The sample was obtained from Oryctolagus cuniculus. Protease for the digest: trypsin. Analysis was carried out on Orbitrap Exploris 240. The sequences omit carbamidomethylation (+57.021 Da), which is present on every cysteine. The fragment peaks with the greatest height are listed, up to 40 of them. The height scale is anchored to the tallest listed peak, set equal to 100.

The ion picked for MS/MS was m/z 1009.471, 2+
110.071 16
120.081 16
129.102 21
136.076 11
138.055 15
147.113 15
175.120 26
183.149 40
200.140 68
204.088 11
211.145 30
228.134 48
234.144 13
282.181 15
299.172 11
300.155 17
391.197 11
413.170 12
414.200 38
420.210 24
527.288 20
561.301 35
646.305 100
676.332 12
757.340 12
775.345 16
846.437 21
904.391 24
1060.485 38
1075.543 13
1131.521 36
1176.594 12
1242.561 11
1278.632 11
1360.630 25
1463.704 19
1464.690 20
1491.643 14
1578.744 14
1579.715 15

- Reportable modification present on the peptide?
  No, none to report.

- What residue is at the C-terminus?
  Lysine, written K.

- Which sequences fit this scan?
  NIADLMTQAGVEEPEGESK
Assignment confidence: 0.99

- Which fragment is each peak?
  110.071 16 ?
120.081 16 ?
129.102 21 y1-H2O
136.076 11 ?
138.055 15 ?
147.113 15 y1
175.120 26 ?
183.149 40 ?
200.140 68 a2
204.088 11 ?
211.145 30 ?
228.134 48 b2
234.144 13 y2
282.181 15 ?
299.172 11 b3
300.155 17 IAD internal
391.197 11 ?
413.170 12 EPEG internal
414.200 38 b4
420.210 24 y4
527.288 20 b5
561.301 35 ?
646.305 100 y6
676.332 12 ?
757.340 12 y7-H2O
775.345 16 y7
846.437 21 ?
904.391 24 y8
1060.485 38 y10
1075.543 13 ?
1131.521 36 y11
1176.594 12 ?
1242.561 11 y12-NH3
1278.632 11 ?
1360.630 25 y13
1463.704 19 ?
1464.690 20 ?
1491.643 14 ?
1578.744 14 ?
1579.715 15 ?

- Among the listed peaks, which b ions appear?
  b2, b3, b4 and b5.